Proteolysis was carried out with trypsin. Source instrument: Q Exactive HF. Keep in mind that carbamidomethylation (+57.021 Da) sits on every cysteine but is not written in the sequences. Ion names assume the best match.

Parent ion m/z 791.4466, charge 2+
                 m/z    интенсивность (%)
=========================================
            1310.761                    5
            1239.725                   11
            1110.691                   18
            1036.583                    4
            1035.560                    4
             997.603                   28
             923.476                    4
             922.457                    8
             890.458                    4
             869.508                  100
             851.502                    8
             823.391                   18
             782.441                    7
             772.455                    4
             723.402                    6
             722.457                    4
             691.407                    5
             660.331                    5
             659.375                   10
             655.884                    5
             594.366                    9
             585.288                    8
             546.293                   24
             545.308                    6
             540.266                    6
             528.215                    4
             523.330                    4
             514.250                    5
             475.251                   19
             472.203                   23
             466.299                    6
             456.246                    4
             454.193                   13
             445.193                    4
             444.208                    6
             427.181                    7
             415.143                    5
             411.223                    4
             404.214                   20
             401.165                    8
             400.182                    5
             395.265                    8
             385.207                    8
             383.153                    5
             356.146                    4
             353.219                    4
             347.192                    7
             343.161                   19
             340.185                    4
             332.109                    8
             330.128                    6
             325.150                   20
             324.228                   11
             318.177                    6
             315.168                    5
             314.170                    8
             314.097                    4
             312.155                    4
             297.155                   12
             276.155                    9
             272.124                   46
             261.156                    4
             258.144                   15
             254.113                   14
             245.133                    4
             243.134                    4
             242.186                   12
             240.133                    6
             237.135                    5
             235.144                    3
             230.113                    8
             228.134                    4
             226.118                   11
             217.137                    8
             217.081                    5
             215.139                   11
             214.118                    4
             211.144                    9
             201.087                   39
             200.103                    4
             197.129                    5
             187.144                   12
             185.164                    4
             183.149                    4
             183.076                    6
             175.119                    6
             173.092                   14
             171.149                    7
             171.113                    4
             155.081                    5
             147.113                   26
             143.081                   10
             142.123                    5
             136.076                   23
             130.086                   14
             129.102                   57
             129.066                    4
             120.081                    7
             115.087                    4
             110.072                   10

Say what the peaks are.
* 147.113 = y1 +K
* 276.155 = y2 +E
* 347.192 = y3 +A
* 404.214 = y4 +G
* 475.251 = y5 +A
* 546.293 = y6 +A
* 659.375 = y7 +I
* 772.455 = y8 +L
* 869.508 = y9 +P
* 997.603 = y10 +K
* 1110.691 = y11 +L
* 1239.725 = y12 +E
* 1310.761 = y13 +A
* 655.884 = y13 2+
* 691.407 = y14 2+ +A
* 201.087 = b2 +EA
* 272.124 = b3 +A
* 343.161 = b4 +A
* 472.203 = b5 +E
* 585.288 = b6 +L
* 129.102 = y1-H2O
* 130.086 = y1-NH3
* 258.144 = y2-H2O
* 851.502 = y9-H2O
* 183.076 = b2-H2O
* 254.113 = b3-H2O
* 325.150 = b4-H2O
* 454.193 = b5-H2O
* 173.092 = a2
* 315.168 = a4
* 444.208 = a5
* 782.441 = precursor-H2O 2+
* 115.087 = int AA-CO
* 129.066 = int AG
* 143.081 = int AA
* 183.149 = int PL-CO
* 200.103 = int AAG
* 211.144 = int PL
* 214.118 = int AAA
* 215.139 = int EL-CO
* 242.186 = int LK
* 243.134 = int EL
* 314.170 = int AEL
* 324.228 = int PLI
* 385.207 = int AAEL
* 395.265 = int PLIA
* 466.299 = int PLIAA

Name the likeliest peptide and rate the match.
  EAAAELKPLIAAGAEK: 99%